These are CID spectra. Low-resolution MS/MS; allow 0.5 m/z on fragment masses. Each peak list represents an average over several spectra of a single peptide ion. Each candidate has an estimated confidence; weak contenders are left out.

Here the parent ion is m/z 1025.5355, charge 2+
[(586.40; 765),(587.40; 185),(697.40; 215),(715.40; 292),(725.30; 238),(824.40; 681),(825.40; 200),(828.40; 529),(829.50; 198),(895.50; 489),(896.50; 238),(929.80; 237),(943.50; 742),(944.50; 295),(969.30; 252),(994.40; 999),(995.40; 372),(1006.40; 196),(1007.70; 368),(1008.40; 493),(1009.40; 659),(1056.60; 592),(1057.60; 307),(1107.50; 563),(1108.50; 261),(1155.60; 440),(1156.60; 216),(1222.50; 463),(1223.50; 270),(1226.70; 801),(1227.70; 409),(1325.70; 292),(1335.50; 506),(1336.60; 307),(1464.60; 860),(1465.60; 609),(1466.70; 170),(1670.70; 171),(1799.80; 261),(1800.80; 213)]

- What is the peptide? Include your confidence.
  IHEC(cam)GQVAVLDIEPQTLK
ID confidence: 99%

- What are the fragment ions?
    586.40 y5
  715.40 y6
  828.40 y7
  943.50 y8
  1056.60 y9
  1155.60 y10
  1226.70 y11
  1325.70 y12
  1670.70 y15
  1799.80 y16
  969.30 y17++
  725.30 b6
  824.40 b7
  895.50 b8
  994.40 b9
  1107.50 b10
  1222.50 b11
  1335.50 b12
  1464.60 b13
  697.40 y6-H2O or a6
  587.40 y5 13C
  825.40 b7 13C
  829.50 y7 13C
  896.50 b8 13C
  944.50 y8 13C
  995.40 b9 13C
  1057.60 y9 13C
  1108.50 b10 13C
  1156.60 y10 13C
  1223.50 b11 13C
  1227.70 y11 13C
  1336.60 b12 13C
  1465.60 b13 13C
  1800.80 y16 13C